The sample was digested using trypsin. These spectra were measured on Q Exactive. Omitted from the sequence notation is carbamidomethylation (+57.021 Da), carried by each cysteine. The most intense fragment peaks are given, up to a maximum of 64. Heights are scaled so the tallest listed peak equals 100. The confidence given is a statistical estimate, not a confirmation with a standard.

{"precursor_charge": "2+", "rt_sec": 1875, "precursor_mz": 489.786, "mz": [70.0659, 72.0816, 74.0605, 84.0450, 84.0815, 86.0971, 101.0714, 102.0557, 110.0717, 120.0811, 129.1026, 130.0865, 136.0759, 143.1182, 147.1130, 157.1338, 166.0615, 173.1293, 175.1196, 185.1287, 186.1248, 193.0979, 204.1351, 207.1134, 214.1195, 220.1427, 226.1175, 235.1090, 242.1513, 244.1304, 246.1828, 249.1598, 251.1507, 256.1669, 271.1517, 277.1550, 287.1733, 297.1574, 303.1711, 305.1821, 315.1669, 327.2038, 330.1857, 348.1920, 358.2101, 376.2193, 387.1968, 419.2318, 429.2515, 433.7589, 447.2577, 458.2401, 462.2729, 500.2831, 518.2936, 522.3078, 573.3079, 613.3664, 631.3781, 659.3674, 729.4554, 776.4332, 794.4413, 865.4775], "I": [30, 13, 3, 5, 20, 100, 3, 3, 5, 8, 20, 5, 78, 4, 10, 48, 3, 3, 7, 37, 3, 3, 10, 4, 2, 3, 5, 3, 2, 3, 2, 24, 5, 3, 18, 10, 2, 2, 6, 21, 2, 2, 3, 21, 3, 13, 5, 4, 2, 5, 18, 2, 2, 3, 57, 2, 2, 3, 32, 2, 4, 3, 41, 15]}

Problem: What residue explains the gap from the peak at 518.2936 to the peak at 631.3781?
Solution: They sit 113.0845 apart, and that matches leucine or isoleucine (L/I) (residue mass 113.0841).

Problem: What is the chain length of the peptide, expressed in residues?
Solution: Number of residues: 10.

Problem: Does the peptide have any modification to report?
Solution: No, none to report.

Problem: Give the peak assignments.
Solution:
147.1130  y1
204.1351  y2
305.1821  y3
376.2193  y4
447.2577  y5
518.2936  y6
631.3781  y7
794.4413  y8
865.4775  y9
185.1287  b2
348.1920  b3
129.1026  y1-H2O
130.0865  y1-NH3
186.1248  y2-H2O
287.1733  y3-H2O
358.2101  y4-H2O
500.2831  y6-H2O
613.3664  y7-H2O
776.4332  y8-H2O
157.1338  a2
207.1134  AY-CO internal
214.1195  AAA internal
226.1175  AAT-H2O internal
235.1090  AY internal
244.1304  AAT internal
249.1598  YL-CO internal
256.1669  LAA internal
277.1550  YL internal
315.1669  AAAT internal
327.2038  LAAA internal
419.2318  AYLA internal
74.0605  immonium T
84.0815  immonium K-NH3
86.0971  immonium L/I
136.0759  immonium Y

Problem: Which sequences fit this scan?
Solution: LAYLAAATGK
P(correct): 0.99
Alternative assignments: -

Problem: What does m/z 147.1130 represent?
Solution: For m/z 147.1130, the assignment is y1: the last residue (K), charge 1+.

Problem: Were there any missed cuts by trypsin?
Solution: Missed sites: 0.

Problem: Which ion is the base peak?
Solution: Ion: immonium L/I. m/z: 86.0971. Corresponds to the immonium ion of leucine or isoleucine.